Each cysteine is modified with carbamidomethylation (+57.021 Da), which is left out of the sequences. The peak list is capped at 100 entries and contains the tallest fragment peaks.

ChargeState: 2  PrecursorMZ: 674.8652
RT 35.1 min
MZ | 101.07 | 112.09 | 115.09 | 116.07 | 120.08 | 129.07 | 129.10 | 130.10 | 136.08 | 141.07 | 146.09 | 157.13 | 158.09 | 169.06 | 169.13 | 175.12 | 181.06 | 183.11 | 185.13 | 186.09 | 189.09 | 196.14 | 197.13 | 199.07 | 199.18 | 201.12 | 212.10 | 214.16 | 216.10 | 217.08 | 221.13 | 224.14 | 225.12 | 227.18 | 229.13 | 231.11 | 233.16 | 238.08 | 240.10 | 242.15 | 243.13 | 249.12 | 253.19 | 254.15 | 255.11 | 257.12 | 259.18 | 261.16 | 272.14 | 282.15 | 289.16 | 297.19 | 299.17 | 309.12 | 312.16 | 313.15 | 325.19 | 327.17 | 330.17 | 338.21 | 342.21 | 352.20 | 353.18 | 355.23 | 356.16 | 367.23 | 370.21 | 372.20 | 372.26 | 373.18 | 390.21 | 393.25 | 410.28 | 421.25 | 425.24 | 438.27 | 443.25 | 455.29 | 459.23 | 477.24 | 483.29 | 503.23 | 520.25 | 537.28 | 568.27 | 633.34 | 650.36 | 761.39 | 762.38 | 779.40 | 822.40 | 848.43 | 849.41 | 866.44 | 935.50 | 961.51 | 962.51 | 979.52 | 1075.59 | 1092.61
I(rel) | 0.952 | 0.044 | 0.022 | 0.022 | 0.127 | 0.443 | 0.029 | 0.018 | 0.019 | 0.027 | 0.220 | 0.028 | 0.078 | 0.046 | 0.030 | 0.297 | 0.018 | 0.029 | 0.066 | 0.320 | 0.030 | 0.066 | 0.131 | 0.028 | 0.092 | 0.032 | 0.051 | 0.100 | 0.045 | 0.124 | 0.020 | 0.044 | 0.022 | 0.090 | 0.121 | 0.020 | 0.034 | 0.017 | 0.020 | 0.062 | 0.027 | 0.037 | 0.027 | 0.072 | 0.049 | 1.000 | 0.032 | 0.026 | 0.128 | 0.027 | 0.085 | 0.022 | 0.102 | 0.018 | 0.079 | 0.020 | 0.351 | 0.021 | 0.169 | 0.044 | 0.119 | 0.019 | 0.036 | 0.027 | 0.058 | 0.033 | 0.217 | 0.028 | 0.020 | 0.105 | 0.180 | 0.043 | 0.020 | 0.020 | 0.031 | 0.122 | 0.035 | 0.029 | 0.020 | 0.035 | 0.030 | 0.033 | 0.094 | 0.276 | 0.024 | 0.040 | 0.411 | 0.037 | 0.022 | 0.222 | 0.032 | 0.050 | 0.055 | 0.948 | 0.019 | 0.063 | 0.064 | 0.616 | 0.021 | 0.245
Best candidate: AGQLLSELFTNR
Reliability: 0.80
Runners-up: AGQLISELFTNR - 0.20
Mass alone cannot separate the I and L versions.
Precursor neutral mass: 1347.716 Da
Peak labels, assuming the first: 101.07 (a(2)), 112.09 (imm(R-NH3)), 120.08 (imm(F)), 129.07 (b(2)), 158.09 (y(1)-NH3), 175.12 (y(1)), 183.11 (int. LS-H2O), 186.09 (int. GQ), 189.09 (int. SE-CO), 199.07 (int. SE-H2O), 199.18 (int. LL-CO), 201.12 (int. LS), 214.16 (int. QL-CO), 216.10 (int. TN), 217.08 (int. SE), 221.13 (int. FT-CO), 225.12 (int. EL-H2O), 227.18 (int. LL), 229.13 (a(3)), 231.11 (int. FT-H2O), 233.16 (int. LF-CO), 240.10 (b(3)-NH3), 242.15 (int. QL), 243.13 (int. EL), 249.12 (int. FT), 257.12 (b(3)), 261.16 (int. LF), 272.14 (y(2)-NH3), 289.16 (y(2)), 299.17 (int. GQL), 312.16 (int. LSE-H2O), 330.17 (int. LSE), 342.21 (a(4)), 352.20 (b(4)-H2O), 353.18 (b(4)-NH3), 355.23 (int. QLL), 370.21 (b(4)), 372.20 (y(3)-H2O), 373.18 (y(3)-NH3), 390.21 (y(3)), 443.25 (int. LLSE), 455.29 (a(5)), 477.24 (int. SELF), 483.29 (b(5)), 520.25 (y(4)-NH3), 537.28 (y(4)), 633.34 (y(5)-NH3), 650.36 (y(5)), 761.39 (y(6)-H2O), 762.38 (y(6)-NH3), 779.40 (y(6)), 848.43 (y(7)-H2O), 849.41 (y(7)-NH3), 866.44 (y(7)), 961.51 (y(8)-H2O), 962.51 (y(8)-H2O iso1), 979.52 (y(8)), 1092.61 (y(9))

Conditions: Sampled organism(s): Homo sapiens. Recorded for this sample: material: breast tissue section, tumor-distant; clinical group: breast adenocarcinoma; method: label-free LC-MS/MS, Q Exactive. Enzyme used for proteolysis: trypsin. Precursors were fragmented using HCD.